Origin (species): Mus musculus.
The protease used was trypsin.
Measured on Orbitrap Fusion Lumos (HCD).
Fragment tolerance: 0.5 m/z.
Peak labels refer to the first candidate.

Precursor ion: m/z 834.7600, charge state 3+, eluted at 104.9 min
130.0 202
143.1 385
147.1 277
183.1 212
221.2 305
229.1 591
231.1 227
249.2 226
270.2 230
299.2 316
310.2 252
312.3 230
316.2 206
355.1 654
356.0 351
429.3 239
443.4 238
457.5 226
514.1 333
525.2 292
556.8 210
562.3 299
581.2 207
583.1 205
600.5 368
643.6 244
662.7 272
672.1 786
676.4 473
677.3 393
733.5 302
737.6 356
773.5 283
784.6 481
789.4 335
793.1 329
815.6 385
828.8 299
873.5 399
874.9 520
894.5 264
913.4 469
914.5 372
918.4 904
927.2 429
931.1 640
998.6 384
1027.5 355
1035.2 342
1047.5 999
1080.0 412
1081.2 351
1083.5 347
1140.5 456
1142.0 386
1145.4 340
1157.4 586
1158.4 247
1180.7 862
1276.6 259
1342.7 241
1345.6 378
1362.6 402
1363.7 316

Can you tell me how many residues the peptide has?
Its length is 23 residues.

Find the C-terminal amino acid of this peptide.
K = lysine.

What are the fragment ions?
* 147.1 = y1 +K
* 562.3 = y5
* 676.4 = y6 +N
* 789.4 = y7 +L
* 918.4 = y8 +E
* 1047.5 = y9 +E
* 1362.6 = y12 +SDL
* 1080.0 = y19^2+
* 1180.7 = y21^2+ +SD
* 143.1 = b2 +AA
* 1027.5 = b10
* 1140.5 = b11 +L
* 1342.7 = b13 +SD
* 672.1 = b13^2+
* 793.1 = b15^2+ +LE
* 130.0 = y1-NH3
* 828.8 = prec-H2O^3+
* 1363.7 = y12 iso1

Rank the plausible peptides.
- AASDANLDRLLSDLEELNSSIQK (confidence 0.99)

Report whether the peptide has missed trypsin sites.
1 (after R9).

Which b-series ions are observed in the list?
b2, b10, b11, b13 and b15.

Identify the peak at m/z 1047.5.
At m/z 1047.5: y9, corresponding to the last 9 residues (EELNSSIQK), charge 1+.